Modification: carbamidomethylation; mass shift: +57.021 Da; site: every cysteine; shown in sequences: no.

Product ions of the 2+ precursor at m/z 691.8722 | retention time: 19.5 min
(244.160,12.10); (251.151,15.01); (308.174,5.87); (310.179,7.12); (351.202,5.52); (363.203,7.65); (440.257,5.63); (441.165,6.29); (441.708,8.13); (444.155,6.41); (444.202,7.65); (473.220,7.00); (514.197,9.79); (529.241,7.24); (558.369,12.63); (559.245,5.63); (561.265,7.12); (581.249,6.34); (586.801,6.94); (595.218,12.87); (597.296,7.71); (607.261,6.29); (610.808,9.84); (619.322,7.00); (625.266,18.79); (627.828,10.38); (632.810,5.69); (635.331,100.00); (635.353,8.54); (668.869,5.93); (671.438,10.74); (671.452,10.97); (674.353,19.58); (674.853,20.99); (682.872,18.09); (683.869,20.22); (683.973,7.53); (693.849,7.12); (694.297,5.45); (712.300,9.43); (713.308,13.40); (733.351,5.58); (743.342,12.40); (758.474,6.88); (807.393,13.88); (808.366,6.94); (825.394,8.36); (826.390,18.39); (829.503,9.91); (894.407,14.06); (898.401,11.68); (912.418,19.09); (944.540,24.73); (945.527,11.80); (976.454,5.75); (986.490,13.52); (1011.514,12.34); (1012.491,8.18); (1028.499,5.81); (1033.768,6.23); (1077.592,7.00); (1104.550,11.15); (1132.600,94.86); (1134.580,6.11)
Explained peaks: y12^2 at 635.331, y11 at 1132.600, y9 at 944.540, b9 at 912.418, b6 at 625.266, precursor-18^2 at 682.872, b2 at 251.151, b9-18 at 894.407, b8-18 at 807.393, y5 at 558.369, y6 at 671.438, y8 at 829.503, b7 at 712.300, b8 at 825.394, y7 at 758.474, b6-18 at 607.261, b3 at 308.174, b7-18 at 694.297
Ranking:
1) IHGMDASISVKPK (very strong)
Modifications: none
Calculated mass: 1381.7388 Da
Intensity explained: 48%
From protein: Intermembrane lipid transfer protein VPS13C (VPS13C, Q709C8)
Residues: 1624-1636
Order taken from the database: V10-K13

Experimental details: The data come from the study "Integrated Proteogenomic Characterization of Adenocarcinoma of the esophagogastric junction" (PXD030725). Sample species: Homo sapiens. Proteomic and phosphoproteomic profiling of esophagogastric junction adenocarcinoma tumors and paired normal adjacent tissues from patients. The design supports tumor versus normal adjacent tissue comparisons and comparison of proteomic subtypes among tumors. The sample: material: esophagogastric junction tissue. Protein digestion was performed with trypsin. Spectrometer: autoflex.